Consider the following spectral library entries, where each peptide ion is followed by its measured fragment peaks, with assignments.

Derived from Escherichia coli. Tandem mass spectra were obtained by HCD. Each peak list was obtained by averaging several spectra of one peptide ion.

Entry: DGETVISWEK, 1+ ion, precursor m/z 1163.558
[1145.551]=0.112 = prec-H2O,
[1048.528]=0.121 = y9,
[870.396]=0.073 = b8-H2O,
[862.468]=0.081 = y7,
[761.423]=0.097 = y6,
[739.306]=0.118,
[702.335]=0.092 = b7,
[684.323]=0.109 = b7-H2O,
[662.351]=0.413 = y5,
[615.302]=0.130 = b6,
[597.291]=0.061 = b6-H2O,
[571.237]=0.105,
[553.226]=0.052,
[549.266]=1.000 = y4,
[516.249]=0.045 = internal ISWE,
[502.215]=0.335 = b5,
[484.203]=0.722 = b5-H2O,
[474.221]=0.112 = a5,
[466.197]=0.038,
[462.235]=0.427 = y3,
[456.208]=0.038,
[403.146]=0.310 = b4,
[385.134]=0.416,
[369.181]=0.086,
[316.130]=0.047 = internal WE,
[302.099]=0.151 = b3,
[276.155]=0.194 = y2,
[274.120]=0.141 = internal SW,
[258.146]=0.138 = y2-H2O,
[187.072]=0.054 = internal GE,
[159.092]=0.088 = W immonium,
[147.113]=0.132 = y1,
[129.285]=0.075,
[129.102]=0.049 = y1-H2O,
[97.368]=0.155,
[86.097]=0.039 = L/I immonium,
[84.081]=0.032 = K-NH3 immonium
Certainty: 99%

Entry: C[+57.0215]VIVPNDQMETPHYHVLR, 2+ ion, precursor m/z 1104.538
[1835.877]=0.041 = y15,
[1736.823]=0.585 = y14,
[1719.792]=0.047 = y14-NH3,
[1639.761]=0.032 = y13,
[1526.703]=0.028 = y12 M+1,
[1525.724]=0.041 = y12,
[1410.698]=0.099 = y11,
[1393.663]=0.034 = y11-NH3,
[1282.637]=0.074 = y10,
[1151.598]=0.083 = y9,
[1096.028]=0.035 = prec-NH3(2+),
[1086.540]=0.045,
[1022.555]=0.141 = y8,
[975.493]=0.028,
[921.506]=0.322 = y7,
[918.450]=0.093 = y15(2+),
[868.913]=0.411 = y14(2+),
[860.401]=0.071 = y14-NH3(2+),
[859.905]=0.032 = y14-H2O(2+),
[824.457]=0.024 = y6,
[820.384]=0.027 = y13(2+),
[763.366]=0.031 = y12(2+),
[715.271]=0.034 = internal PNDQME,
[705.853]=0.033 = y11(2+),
[697.842]=0.025,
[697.347]=0.025,
[687.394]=0.071 = y5,
[586.231]=0.029 = internal PNDQM,
[524.331]=0.139 = y4,
[472.261]=0.083 = b4,
[455.187]=0.059 = internal PNDQ,
[444.264]=0.066 = a4,
[387.271]=0.048 = y3,
[373.190]=0.941 = b3,
[355.179]=0.029 = b3-H2O,
[345.195]=0.134 = a3,
[344.156]=0.027,
[327.130]=0.076 = internal PND,
[302.506]=0.037,
[288.203]=0.074 = y2,
[260.138]=0.042,
[260.107]=1.000 = b2,
[232.112]=0.515 = a2,
[215.085]=0.029,
[212.103]=0.027 = internal PN,
[192.972]=0.023,
[185.165]=0.040,
[175.119]=0.096 = y1,
[169.097]=0.052,
[141.102]=0.026,
[136.076]=0.020 = Y immonium,
[133.043]=0.052 = a1
Certainty: 99%

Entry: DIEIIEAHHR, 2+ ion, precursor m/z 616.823
[1004.524]=0.107 = y8,
[974.548]=0.200,
[957.525]=0.119,
[875.482]=0.110 = y7,
[846.492]=0.189,
[762.400]=0.209 = y6,
[733.407]=0.196,
[649.315]=0.184 = y5,
[520.272]=0.122 = y4,
[504.174]=0.124,
[487.229]=0.088,
[486.164]=0.087,
[418.266]=0.202,
[388.164]=0.118,
[375.132]=0.137,
[371.138]=0.122,
[358.160]=0.305 = b3,
[318.112]=0.151,
[305.181]=0.310,
[301.780]=0.355,
[300.155]=0.220,
[300.101]=0.171,
[260.106]=0.532,
[243.079]=0.208,
[242.150]=0.088,
[240.097]=0.075,
[229.118]=0.367 = b2,
[218.150]=0.104,
[215.139]=0.205,
[201.123]=0.784 = a2,
[199.180]=0.156,
[197.128]=0.074,
[193.097]=0.108,
[189.069]=0.185,
[187.071]=0.090,
[186.087]=0.105,
[175.119]=0.213 = y1,
[169.133]=0.111,
[161.074]=0.120,
[158.092]=0.122 = y1-NH3,
[157.133]=0.098,
[149.074]=0.449,
[147.113]=0.183,
[136.076]=0.170,
[130.086]=0.073,
[129.102]=0.168,
[124.547]=0.082,
[124.539]=0.106,
[124.526]=0.222,
[124.518]=0.372,
[124.508]=0.276,
[124.504]=0.078,
[124.499]=0.453,
[124.489]=0.382,
[124.481]=0.231,
[124.475]=0.086,
[124.471]=0.280,
[124.460]=0.089,
[120.081]=0.112,
[113.071]=0.089,
[110.072]=0.141 = H immonium,
[104.053]=1.000,
[101.071]=0.201,
[86.097]=0.991 = L/I immonium
Certainty: 99%

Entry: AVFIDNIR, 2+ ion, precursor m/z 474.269
[908.532]=0.088,
[837.496]=0.064,
[833.479]=0.144,
[777.426]=0.341 = y6,
[762.441]=0.685,
[691.390]=0.056,
[681.406]=0.096,
[665.388]=0.396,
[647.378]=0.045,
[630.358]=0.183 = y5,
[620.354]=0.035,
[616.335]=0.091,
[588.341]=0.178,
[578.306]=0.070,
[574.289]=0.040,
[544.347]=0.052,
[536.346]=0.401,
[517.274]=0.233 = y4,
[507.269]=0.045,
[504.302]=0.041,
[503.251]=0.412,
[454.770]=0.074,
[423.261]=0.311,
[411.225]=0.036,
[406.198]=0.103,
[402.247]=0.110 = y3,
[390.240]=0.044,
[390.167]=0.044,
[388.188]=0.037,
[381.724]=0.980,
[351.178]=0.046,
[342.202]=0.037,
[340.188]=0.722,
[331.235]=0.040,
[277.155]=0.189,
[260.198]=0.258,
[252.110]=0.044,
[249.160]=0.100,
[243.135]=0.365,
[242.187]=0.043,
[233.165]=0.129,
[229.119]=0.039,
[228.135]=0.038,
[227.103]=0.710,
[218.151]=0.087,
[215.944]=0.079,
[215.928]=0.071,
[215.140]=0.193,
[201.124]=0.112,
[199.108]=0.323,
[185.129]=0.487,
[183.113]=0.052,
[175.119]=0.078 = y1,
[171.113]=0.332 = b2,
[169.098]=0.038,
[157.134]=1.000,
[147.113]=0.499,
[143.118]=0.914 = a2,
[141.103]=0.034,
[136.076]=0.139,
[130.087]=0.285,
[129.103]=0.381,
[120.081]=0.293 = F immonium,
[110.072]=0.083
Certainty: 99%

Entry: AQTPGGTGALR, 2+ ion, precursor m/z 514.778
[897.454]=0.049,
[857.418]=0.111,
[854.430]=0.066 = b10,
[829.455]=0.270 = y9,
[805.406]=0.317,
[786.422]=0.524,
[785.428]=0.098,
[769.353]=0.321,
[751.338]=0.233,
[741.356]=0.089 = b9,
[730.403]=0.052,
[728.406]=1.000 = y8,
[701.351]=0.180,
[700.357]=0.056,
[682.316]=0.131,
[631.353]=0.349 = y7,
[616.318]=0.235,
[590.316]=0.234,
[574.330]=0.133 = y6,
[568.274]=0.115,
[545.280]=0.050,
[517.312]=0.044 = y5,
[497.753]=0.040,
[497.264]=0.057,
[461.271]=0.273,
[448.739]=0.072,
[439.229]=0.100,
[416.263]=0.046 = y4,
[415.234]=0.074 = y9(2+),
[406.226]=0.115 = y9-H2O(2+),
[364.706]=0.297 = y8(2+),
[347.230]=0.077,
[315.203]=0.056,
[311.171]=0.128,
[301.151]=0.129 = b3,
[299.170]=0.103,
[288.203]=0.197 = y2,
[284.126]=0.100 = b3-NH3,
[271.176]=0.043 = y2-NH3,
[260.198]=0.104,
[247.108]=0.065,
[244.166]=0.088,
[242.150]=0.147 = internal GAL,
[238.119]=0.057,
[225.123]=0.117,
[224.139]=0.244,
[222.087]=0.042,
[213.087]=0.067,
[208.097]=0.064,
[200.103]=0.535 = b2,
[198.087]=0.068,
[197.128]=0.108,
[196.145]=0.645,
[183.077]=0.238 = b2-NH3,
[175.119]=0.215 = y1,
[166.050]=0.077,
[158.093]=0.051 = y1-NH3,
[155.082]=0.062,
[147.113]=0.340,
[136.076]=0.061,
[131.118]=0.147,
[130.087]=0.272,
[129.103]=0.285,
[129.066]=0.040
Certainty: 99%